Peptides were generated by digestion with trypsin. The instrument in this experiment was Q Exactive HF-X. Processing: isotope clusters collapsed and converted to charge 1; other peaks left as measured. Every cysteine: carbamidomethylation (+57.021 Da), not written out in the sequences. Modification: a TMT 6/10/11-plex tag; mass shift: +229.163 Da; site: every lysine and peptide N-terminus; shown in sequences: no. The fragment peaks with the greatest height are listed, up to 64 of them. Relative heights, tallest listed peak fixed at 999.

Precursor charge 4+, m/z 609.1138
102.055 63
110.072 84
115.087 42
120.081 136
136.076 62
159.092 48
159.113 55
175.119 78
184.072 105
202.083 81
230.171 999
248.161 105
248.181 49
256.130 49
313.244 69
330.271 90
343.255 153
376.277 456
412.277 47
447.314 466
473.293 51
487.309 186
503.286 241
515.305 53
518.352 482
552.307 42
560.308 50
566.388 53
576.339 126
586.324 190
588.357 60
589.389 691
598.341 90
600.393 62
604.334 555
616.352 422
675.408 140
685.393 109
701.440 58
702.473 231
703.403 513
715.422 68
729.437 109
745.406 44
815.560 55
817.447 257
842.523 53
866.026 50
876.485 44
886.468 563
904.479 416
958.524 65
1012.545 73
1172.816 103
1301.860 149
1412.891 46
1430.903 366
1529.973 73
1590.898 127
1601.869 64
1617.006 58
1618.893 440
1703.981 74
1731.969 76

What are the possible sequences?
1) LCTVNSVEEKILAAAK [0.99]

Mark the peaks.
102.06: imm. E
184.07: internal NS-H2O
202.08: internal NS
230.17: intact tag
343.26: b1
376.28: y1
447.31: y2
487.31: internal EK
503.29: b2
518.35: y3
576.34: a3
586.32: b3-H2O
589.39: y4
598.34: internal EEK-H2O
600.39: internal EKI
604.33: b3
616.35: internal EEK
675.41: a4
685.39: b4-H2O
702.47: y5
703.40: b4
715.42: internal VEEK
729.44: internal EEKI
815.56: y6
817.45: b5
866.03: y12++
876.49: a6
886.47: b6-H2O
904.48: b6
1172.82: y7
1301.86: y8
1412.89: y9-H2O
1430.90: y9
1529.97: y10
1590.90: a10
1601.87: b10-NH3
1617.01: y11
1618.89: b10
1703.98: a11
1731.97: b11

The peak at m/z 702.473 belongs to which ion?
Assignment for m/z 702.473: y5, i.e. the last 5 residues (LAAAK), charge 1+.

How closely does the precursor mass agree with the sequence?
Calculated m/z: 609.1143; error: -0.8 ppm.

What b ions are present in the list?
b1, b2, b3, b4, b5, b6, b10 and b11.